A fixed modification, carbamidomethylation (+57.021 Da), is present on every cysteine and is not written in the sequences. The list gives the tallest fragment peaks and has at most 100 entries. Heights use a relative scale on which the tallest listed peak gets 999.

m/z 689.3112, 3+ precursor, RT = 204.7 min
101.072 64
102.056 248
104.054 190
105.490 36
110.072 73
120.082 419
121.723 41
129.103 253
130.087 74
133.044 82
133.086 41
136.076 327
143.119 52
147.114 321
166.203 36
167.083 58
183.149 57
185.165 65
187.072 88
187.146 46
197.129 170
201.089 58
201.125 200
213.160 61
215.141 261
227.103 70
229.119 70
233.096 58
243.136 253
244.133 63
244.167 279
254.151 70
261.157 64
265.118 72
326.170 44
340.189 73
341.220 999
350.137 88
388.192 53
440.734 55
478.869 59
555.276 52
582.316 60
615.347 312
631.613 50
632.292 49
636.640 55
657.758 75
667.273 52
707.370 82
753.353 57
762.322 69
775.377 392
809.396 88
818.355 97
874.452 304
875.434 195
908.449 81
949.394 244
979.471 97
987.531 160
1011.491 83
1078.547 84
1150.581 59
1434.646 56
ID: YEGWPELLEMEGCMPPK
Probability: 0.99
Formula: C92H136N20O28S3 | Precursor mass error: +5.9 ppm | Share of listed intensity explained: 42% | Bonds covered: 8 of 16 | Residues the ladder does not order: Y1-G3, W4-E6, L7-E9, E11-G12, C13-M14
Fragment ions:
y1 147.114
y2 244.167
y3 341.220
y5 632.292
y7 818.355
y8 949.394
b3 350.137
b6 762.322
b12 1434.646
y1-H2O 129.103
y1-NH3 130.087
a2 265.118
internal PEL 340.189
internal PELLE 582.316
immonium E 102.056
immonium M 104.054
immonium C(cam) 133.044
immonium Y 136.076

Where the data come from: The sample originates from Homo sapiens. Sample details: material: colorectal tissue, microdissected cells (FFPE); clinical group: adenoma. For digestion, trypsin was used. Fragmented using HCD.